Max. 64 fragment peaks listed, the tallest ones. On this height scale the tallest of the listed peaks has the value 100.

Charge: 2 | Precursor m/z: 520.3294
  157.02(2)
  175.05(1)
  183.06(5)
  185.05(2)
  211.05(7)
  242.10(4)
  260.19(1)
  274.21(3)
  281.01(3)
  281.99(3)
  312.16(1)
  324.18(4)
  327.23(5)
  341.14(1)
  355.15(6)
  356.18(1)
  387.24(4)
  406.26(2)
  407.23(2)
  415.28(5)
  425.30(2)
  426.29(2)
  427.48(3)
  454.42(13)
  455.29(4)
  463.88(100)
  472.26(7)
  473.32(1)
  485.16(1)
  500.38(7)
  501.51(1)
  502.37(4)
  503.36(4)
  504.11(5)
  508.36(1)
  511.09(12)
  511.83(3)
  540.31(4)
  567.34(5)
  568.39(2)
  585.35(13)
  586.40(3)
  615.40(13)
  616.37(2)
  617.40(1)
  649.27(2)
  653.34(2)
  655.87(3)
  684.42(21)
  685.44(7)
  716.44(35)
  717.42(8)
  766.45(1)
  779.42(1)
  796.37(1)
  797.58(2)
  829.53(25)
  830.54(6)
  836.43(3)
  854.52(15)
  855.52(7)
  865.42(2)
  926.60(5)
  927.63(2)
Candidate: LPITDILVR
Assignment confidence: 99%
Modifications: none
Monoisotopic mass: 1038.6437 Da
Fragment ions: 274.21 [y2] | 387.24 [y3] | 500.38 [y4] | 615.40 [y5] | 716.44 [y6] | 829.53 [y7] | 415.28 [y7(2+)] | 926.60 [y8] | 463.88 [y8(2+)] | 211.05 [b2] | 324.18 [b3] | 425.30 [b4] | 540.31 [b5] | 511.09 [precursor-H2O(2+)] | 501.51 [y4+i] | 616.37 [y5+i] | 717.42 [y6+i] | 830.54 [y7+i] | 927.63 [y8+i]

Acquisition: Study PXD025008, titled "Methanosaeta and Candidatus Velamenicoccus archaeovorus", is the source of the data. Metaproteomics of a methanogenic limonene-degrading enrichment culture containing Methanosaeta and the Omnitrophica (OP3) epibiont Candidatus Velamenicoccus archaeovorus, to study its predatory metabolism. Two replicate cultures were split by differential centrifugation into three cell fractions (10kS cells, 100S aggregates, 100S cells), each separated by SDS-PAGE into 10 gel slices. Experimental condition: run type: fraction series; organism: Methanosaeta and Candidatus Velamenicoccus archaeovorus (enrichment culture); material: cells; medium: methanogenic medium with limonene as carbon source; fraction: gel slice 02. The protease here was trypsin. Mass spectrometer LTQ Orbitrap Velos, fragmentation CID. Low-resolution MS/MS; allow 0.5 m/z on fragment masses.